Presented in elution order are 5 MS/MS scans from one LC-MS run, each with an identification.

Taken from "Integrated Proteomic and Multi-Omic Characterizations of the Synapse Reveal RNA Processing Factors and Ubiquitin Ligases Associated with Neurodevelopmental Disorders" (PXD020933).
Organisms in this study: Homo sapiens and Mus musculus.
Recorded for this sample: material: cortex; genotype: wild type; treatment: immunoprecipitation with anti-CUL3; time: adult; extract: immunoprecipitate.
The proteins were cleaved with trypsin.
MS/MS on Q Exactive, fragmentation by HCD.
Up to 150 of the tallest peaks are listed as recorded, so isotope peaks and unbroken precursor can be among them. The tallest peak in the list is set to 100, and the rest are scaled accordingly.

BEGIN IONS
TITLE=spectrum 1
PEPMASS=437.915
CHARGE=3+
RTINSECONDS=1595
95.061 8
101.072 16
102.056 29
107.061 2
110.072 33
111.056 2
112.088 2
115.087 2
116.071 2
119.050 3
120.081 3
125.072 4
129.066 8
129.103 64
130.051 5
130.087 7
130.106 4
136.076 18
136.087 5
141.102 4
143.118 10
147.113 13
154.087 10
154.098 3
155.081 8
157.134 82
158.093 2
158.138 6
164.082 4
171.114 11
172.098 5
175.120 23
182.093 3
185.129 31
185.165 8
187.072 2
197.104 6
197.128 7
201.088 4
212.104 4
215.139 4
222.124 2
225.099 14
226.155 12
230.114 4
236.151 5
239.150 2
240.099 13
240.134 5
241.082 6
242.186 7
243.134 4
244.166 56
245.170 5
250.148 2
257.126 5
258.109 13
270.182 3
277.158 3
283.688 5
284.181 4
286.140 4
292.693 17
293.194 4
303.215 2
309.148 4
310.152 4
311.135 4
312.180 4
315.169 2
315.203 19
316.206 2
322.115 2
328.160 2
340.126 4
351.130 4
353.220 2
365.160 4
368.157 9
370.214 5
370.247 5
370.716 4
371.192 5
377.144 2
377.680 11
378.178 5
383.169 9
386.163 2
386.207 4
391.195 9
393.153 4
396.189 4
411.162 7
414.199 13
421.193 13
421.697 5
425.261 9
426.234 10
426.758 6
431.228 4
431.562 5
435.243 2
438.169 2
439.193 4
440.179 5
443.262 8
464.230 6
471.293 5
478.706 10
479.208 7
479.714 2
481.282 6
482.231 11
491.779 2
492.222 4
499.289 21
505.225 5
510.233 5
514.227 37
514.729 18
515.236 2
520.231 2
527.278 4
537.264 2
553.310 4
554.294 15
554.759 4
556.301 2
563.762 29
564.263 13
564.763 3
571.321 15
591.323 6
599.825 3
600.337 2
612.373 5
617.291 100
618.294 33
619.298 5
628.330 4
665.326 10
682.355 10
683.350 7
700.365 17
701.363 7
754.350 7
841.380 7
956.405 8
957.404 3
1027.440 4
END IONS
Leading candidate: LKQEIEQQAPK (confidence 0.99)
Molecular formula: C57H98N16O19
Intensity explained: 27%
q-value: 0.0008
Stretches of unproven order: none
Annotation: 129.103 is y(1)-18; 244.166 is y(2); 102.056 is immonium E; 499.289 is b(4); 315.203 is y(3); 700.365 is y(6); 101.072 is immonium Q; 554.294 is y(5)-17; 571.321 is y(5); 147.113 is y(1); 226.155 is y(2)-18; 426.234 is y(4)-17; 682.355 is y(6)-18; 443.262 is y(4); 130.087 is y(1)-17; 242.186 is b(2); 701.363 is y(6) isotope; 481.282 is b(4)-18; 245.170 is y(2) isotope; 612.373 is b(5); 471.293 is a(4); 370.247 is b(3); 130.106 is y(1)-18 isotope; 599.825 is y(10)(2+); 353.220 is b(3)-17; 435.243 is b(7)(2+); 316.206 is y(3) isotope; 250.148 is b(4)(2+)
Likely interfering peptide: ALVADSHPESER, 3+, precursor 437.55. Ions: 175.120 is y(1); 185.129 is b(2); 391.195 is y(3); 617.291 is y(5); 754.350 is y(6); 841.380 is y(7); 956.405 is y(8); 1027.440 is y(9)

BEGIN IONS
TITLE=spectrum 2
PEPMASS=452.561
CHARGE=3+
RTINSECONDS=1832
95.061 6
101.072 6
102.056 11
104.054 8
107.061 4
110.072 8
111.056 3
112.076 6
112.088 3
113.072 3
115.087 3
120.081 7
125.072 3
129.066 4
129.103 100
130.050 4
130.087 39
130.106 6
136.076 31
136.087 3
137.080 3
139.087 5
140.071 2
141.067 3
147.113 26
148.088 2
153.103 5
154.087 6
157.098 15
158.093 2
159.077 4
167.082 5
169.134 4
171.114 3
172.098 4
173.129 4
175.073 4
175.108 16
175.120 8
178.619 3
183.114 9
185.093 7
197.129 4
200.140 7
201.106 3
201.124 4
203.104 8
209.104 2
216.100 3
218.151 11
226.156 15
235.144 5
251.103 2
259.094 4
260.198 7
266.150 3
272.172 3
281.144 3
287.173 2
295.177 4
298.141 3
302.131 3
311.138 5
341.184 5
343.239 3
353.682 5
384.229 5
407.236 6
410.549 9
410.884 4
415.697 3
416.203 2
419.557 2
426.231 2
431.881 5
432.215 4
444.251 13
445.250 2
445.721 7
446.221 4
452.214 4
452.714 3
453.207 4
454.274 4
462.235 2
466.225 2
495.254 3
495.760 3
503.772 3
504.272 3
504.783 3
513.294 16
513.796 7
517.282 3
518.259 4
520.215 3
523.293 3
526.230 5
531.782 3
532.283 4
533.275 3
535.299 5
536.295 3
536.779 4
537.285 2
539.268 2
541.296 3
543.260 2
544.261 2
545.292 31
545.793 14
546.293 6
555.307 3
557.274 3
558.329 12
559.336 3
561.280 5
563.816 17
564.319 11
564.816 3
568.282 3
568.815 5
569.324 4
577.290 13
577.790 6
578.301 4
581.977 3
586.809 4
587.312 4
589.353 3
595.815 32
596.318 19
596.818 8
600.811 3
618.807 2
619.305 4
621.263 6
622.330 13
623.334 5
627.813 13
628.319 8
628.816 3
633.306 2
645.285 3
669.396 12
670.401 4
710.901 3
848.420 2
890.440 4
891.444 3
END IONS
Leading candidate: TTM(ox)RDLSQM(ox)LK (confidence 0.99)
Molecular formula: C54H98N16O20S2
Intensity explained: 47%
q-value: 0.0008
Stretches of unproven order: R4-D5
Annotation: 129.103 is y(1)-18; 130.087 is y(1)-17; 595.815 is y(10)-64(2+); 545.292 is y(9)-64(2+); 147.113 is y(1); 596.318 is y(10)-64(2+) isotope; 175.108 is a(2); 545.793 is y(9)-64(2+) isotope; 622.330 is y(5); 627.813 is y(10)(2+); 577.290 is y(9)(2+); 558.329 is y(5)-64; 104.054 is immonium M; 628.319 is y(10)(2+) isotope; 203.104 is b(2); 596.818 is y(10)-64(2+) 2nd isotope; 185.093 is b(2)-18; 260.198 is y(2); 101.072 is immonium Q; 546.293 is y(9)-64(2+) 2nd isotope; 407.236 is y(3); 621.263 is b(5); 577.790 is y(9)(2+) isotope; 130.106 is y(1)-18 isotope; 311.138 is b(5)(2+); 535.299 is y(4); 623.334 is y(5) isotope; 518.259 is y(4)-17; 619.305 is y(10)-17(2+); 628.816 is y(10)(2+) 2nd isotope; 495.254 is y(8)-17(2+); 495.760 is y(8)-17(2+) isotope; 302.131 is b(5)-18(2+); 504.272 is y(8)(2+) isotope; 517.282 is y(4)-18; 568.282 is y(9)-18(2+); 559.336 is y(5)-64 isotope; 557.274 is b(5)-64; 503.772 is y(8)(2+); 112.088 is immonium R-17; 618.807 is y(10)-18(2+); 466.225 is b(8)-18(2+)

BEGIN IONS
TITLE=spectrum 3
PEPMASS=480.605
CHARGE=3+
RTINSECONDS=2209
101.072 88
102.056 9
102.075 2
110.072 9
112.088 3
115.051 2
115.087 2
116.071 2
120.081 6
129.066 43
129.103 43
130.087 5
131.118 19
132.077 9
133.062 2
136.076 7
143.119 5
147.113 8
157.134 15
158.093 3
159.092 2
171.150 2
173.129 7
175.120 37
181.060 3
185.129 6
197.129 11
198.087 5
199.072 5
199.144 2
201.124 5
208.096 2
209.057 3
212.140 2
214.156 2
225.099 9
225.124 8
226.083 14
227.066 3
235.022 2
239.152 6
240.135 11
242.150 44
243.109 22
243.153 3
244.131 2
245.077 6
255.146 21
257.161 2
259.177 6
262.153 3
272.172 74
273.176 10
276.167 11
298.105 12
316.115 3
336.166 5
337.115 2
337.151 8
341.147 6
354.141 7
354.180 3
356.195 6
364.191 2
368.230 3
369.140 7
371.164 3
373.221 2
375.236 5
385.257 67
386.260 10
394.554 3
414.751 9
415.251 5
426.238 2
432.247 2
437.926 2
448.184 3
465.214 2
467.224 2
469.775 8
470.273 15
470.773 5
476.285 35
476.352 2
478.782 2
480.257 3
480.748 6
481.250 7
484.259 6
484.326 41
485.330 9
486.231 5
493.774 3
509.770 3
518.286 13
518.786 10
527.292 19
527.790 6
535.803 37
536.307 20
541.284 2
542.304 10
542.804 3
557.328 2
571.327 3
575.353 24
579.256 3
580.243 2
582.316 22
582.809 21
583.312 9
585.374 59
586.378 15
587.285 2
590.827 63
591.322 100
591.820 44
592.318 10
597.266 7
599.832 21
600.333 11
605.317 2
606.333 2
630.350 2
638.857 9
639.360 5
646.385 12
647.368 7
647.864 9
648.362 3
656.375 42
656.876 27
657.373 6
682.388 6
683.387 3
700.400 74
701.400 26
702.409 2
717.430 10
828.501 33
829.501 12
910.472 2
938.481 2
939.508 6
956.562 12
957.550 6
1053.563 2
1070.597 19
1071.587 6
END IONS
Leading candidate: GALQNQKDTVLPR (confidence 0.99)
Molecular formula: C61H106N20O20
Intensity explained: 67%
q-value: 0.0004
Stretches of unproven order: G1-A2
Annotation: 591.322 is y(10)-17(2+); 101.072 is a(2); 272.172 is y(2); 700.400 is y(6); 385.257 is y(3); 590.827 is y(10)-18(2+); 585.374 is y(5); 242.150 is b(3); 591.820 is y(10)-17(2+) isotope; 129.066 is b(2); 656.375 is y(11)(2+); 484.326 is y(4); 175.120 is y(1); 535.803 is y(9)(2+); 828.501 is y(7); 656.876 is y(11)(2+) isotope; 701.400 is y(6) isotope; 243.109 is QN internal; 599.832 is y(10)(2+); 255.146 is y(2)-17; 536.307 is y(9)(2+) isotope; 527.292 is y(9)-17(2+); 1070.597 is y(9); 586.378 is y(5) isotope; 157.134 is AL-28 internal; 829.501 is y(7) isotope; 956.562 is y(8); 600.333 is y(10)(2+) isotope; 386.260 is y(3) isotope; 273.176 is y(2) isotope; 592.318 is y(10)-17(2+) 2nd isotope; 414.751 is y(7)(2+); 647.864 is y(11)-17(2+); 485.330 is y(4) isotope; 469.775 is y(8)-18(2+); 647.368 is y(11)-18(2+); 173.129 is TV-28 internal; 356.195 is LQN internal; 527.790 is y(9)-17(2+) isotope; 657.373 is y(11)(2+) 2nd isotope; 185.129 is AL internal; 682.388 is y(6)-18; 201.124 is TV internal; 486.231 is NQKD internal; 415.251 is y(7)(2+) isotope; 158.093 is y(1)-17; 112.088 is immonium R-17; 648.362 is y(11)-17(2+) isotope; 243.153 is b(3) isotope; 683.387 is y(6)-18 isotope; 368.230 is y(3)-17; 244.131 is KD internal; 702.409 is y(6) 2nd isotope; 478.782 is y(8)(2+); 1053.563 is y(9)-17; 257.161 is QK internal; 214.156 is a(3); 102.075 is a(2) isotope; 467.224 is b(5)-17

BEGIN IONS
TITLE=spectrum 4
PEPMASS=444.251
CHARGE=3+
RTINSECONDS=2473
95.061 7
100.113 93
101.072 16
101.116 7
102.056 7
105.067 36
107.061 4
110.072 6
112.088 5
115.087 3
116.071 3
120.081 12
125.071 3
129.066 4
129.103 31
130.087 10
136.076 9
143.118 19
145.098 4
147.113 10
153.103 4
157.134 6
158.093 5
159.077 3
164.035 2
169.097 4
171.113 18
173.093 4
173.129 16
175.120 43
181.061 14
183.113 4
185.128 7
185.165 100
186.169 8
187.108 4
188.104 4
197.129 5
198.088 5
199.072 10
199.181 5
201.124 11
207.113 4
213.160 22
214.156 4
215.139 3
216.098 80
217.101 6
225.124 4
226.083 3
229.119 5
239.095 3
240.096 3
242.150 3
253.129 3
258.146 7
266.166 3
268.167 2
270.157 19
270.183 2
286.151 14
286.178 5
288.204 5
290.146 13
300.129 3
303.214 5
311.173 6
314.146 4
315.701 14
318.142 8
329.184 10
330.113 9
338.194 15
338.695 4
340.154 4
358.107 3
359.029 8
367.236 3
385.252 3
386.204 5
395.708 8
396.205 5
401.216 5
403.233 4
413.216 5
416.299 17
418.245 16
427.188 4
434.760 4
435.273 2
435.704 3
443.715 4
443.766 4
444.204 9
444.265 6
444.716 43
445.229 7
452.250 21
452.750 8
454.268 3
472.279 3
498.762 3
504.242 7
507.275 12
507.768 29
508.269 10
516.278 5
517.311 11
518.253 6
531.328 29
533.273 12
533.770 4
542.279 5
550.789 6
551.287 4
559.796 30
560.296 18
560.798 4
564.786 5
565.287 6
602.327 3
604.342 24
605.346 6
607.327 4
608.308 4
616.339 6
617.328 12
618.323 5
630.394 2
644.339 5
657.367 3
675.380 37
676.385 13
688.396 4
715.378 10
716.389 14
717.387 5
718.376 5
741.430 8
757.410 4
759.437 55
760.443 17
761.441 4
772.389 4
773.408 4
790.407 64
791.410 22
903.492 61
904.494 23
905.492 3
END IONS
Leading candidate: VLSQLDASVKDR (confidence 0.99)
Molecular formula: C56H99N17O20
Intensity explained: 42%
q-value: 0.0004
Stretches of unproven order: none
Annotation: 185.165 is a(2); 790.407 is y(7); 903.492 is y(8); 175.120 is y(1); 675.380 is y(6); 559.796 is y(10)(2+); 507.768 is y(9)-17(2+); 604.342 is y(5); 904.494 is y(8) isotope; 791.410 is y(7) isotope; 213.160 is b(2); 452.250 is y(8)(2+); 560.296 is y(10)(2+) isotope; 101.072 is immonium Q; 418.245 is y(3); 338.194 is y(6)(2+); 290.146 is y(2); 676.385 is y(6) isotope; 507.275 is y(9)-18(2+); 517.311 is y(4); 508.269 is y(9)-17(2+) isotope; 329.184 is LSQ internal; 186.169 is a(2) isotope; 395.708 is y(7)(2+); 452.750 is y(8)(2+) isotope; 258.146 is ASV internal; 616.339 is y(11)(2+); 311.173 is LSQ-18 internal; 605.346 is y(5) isotope; 550.789 is y(10)-18(2+); 112.088 is immonium R-17; 158.093 is y(1)-17; 401.216 is y(3)-17; 516.278 is y(9)(2+); 396.205 is y(7)(2+) isotope; 560.798 is y(10)(2+) 2nd isotope; 338.695 is y(6)(2+) isotope; 607.327 is y(11)-18(2+); 551.287 is y(10)-18(2+) isotope; 905.492 is y(8) 2nd isotope; 657.367 is y(6)-18

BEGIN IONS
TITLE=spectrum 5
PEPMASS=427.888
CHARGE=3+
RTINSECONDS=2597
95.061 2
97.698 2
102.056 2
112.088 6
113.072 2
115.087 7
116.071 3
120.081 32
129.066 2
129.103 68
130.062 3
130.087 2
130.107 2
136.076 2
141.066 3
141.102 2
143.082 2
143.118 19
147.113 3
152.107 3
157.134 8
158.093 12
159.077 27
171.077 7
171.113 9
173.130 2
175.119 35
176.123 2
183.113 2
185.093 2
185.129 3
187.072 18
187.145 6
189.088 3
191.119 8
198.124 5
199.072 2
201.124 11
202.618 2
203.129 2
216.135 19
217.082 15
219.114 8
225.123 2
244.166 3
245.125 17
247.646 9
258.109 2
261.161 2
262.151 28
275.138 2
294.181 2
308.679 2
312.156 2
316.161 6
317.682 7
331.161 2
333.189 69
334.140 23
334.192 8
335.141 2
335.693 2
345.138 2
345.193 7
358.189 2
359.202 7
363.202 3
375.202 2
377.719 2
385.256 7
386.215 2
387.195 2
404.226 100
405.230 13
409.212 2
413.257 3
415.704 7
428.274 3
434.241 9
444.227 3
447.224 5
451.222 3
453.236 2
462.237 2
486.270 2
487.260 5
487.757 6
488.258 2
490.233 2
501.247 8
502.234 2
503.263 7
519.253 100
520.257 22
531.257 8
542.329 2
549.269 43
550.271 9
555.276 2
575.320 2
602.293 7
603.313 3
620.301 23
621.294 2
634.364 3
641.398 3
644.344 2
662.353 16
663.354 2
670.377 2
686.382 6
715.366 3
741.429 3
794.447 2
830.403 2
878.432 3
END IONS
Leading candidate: SKFADLTDAASR (confidence 0.99)
Molecular formula: C54H88N16O20
Intensity explained: 72%
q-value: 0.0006
Stretches of unproven order: S1-K2
Annotation: 519.253 is y(5); 404.226 is y(4); 333.189 is y(3); 549.269 is b(5); 175.119 is y(1); 120.081 is immonium F; 262.151 is y(2); 159.077 is AS internal; 620.301 is y(6); 334.140 is FAD internal; 520.257 is y(5) isotope; 216.135 is b(2); 187.072 is AD internal; 245.125 is y(2)-17; 662.353 is b(6); 217.082 is TD internal; 405.230 is y(4) isotope; 158.093 is y(1)-17; 550.271 is b(5) isotope; 434.241 is b(4); 191.119 is FA-28 internal; 501.247 is y(5)-18; 334.192 is y(3) isotope; 531.257 is b(5)-18; 219.114 is FA internal; 415.704 is y(8)-18(2+); 115.087 is AA-28 internal; 345.193 is b(3)-18; 602.293 is y(6)-18; 316.161 is y(3)-17; 112.088 is immonium R-17; 447.224 is FADL internal; 198.124 is b(2)-18; 363.202 is b(3); 451.222 is y(9)-18(2+); 878.432 is b(8); 189.088 is TD-28 internal; 141.066 is AS-18 internal; 199.072 is TD-18 internal; 830.403 is y(8)-18; 462.237 is KFAD internal; 358.189 is y(7)-18(2+); 202.618 is y(4)(2+); 335.141 is FAD internal isotope; 275.138 is b(5)(2+); 258.109 is DAA internal; 386.215 is y(4)-18; 387.195 is y(4)-17; 663.354 is b(6) isotope; 644.344 is b(6)-18; 143.082 is AA internal; 176.123 is y(1) isotope